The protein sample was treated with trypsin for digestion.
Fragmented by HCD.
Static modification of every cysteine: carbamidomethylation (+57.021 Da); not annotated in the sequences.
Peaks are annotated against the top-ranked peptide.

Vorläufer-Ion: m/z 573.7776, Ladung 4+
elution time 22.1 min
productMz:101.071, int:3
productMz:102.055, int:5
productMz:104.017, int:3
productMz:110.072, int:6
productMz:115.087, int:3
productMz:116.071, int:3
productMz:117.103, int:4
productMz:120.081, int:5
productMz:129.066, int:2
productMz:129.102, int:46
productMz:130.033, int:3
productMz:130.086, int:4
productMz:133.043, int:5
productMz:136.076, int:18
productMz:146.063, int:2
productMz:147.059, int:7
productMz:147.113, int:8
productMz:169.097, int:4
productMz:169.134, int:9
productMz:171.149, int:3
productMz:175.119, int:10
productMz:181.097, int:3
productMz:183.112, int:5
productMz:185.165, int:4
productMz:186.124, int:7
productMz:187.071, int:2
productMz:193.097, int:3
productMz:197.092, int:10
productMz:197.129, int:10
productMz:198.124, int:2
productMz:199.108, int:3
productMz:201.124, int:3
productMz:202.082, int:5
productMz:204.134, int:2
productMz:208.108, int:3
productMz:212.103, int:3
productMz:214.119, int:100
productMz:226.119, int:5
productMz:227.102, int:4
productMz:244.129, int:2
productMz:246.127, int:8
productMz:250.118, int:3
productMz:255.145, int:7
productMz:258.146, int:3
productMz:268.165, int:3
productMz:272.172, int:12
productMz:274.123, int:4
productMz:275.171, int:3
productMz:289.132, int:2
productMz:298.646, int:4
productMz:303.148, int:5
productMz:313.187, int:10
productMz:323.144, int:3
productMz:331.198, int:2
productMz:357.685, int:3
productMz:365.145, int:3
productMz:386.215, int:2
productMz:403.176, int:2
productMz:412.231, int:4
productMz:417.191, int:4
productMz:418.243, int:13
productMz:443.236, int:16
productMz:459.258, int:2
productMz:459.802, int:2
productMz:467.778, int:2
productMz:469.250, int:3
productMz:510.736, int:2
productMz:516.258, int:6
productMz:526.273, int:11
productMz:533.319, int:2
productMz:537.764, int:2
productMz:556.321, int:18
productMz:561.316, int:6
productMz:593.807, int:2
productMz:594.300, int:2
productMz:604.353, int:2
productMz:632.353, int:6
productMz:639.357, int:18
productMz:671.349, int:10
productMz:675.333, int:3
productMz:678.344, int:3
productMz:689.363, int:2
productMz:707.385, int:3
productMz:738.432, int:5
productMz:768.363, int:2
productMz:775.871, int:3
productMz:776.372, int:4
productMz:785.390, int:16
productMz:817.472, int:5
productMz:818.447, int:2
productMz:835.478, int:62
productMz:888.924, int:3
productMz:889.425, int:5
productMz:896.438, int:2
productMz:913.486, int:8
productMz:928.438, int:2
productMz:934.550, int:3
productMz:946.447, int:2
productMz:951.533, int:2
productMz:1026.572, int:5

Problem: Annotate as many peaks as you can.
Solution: 175.119 -> y(1)+ +R; 272.172 -> y(2)+ +P; 386.215 -> y(3)+ +N; 443.236 -> y(4)+ +G; 556.321 -> y(5)+ +L; 671.349 -> y(6)+ +D; 785.390 -> y(7)+ +N; 913.486 -> y(8)+ +K; 1026.572 -> y(9)+ +L; 593.807 -> y(10)++ +C; 675.333 -> y(11)++ +Y; 775.871 -> y(13)++ +SN; 888.924 -> y(15)++ +PE; 274.123 -> b(2)+ +IC; 516.258 -> b(4)+ +KN; 255.145 -> y(2)-NH3+; 768.363 -> y(7)-NH3+; 193.097 -> b(3)-NH3++; 250.118 -> b(4)-NH3++; 298.646 -> b(5)-NH3++; 246.127 -> a(2)+; 365.145 -> int(SNY); 403.176 -> int(CKN); 102.055 -> imm. E; 133.043 -> imm. C(cam); 136.076 -> imm. Y; 776.372 -> y(13)++ isotope; 889.425 -> y(15)++ isotope

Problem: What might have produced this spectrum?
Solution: ICKNPESNYCLKNDLGNPR (prob. 0.99)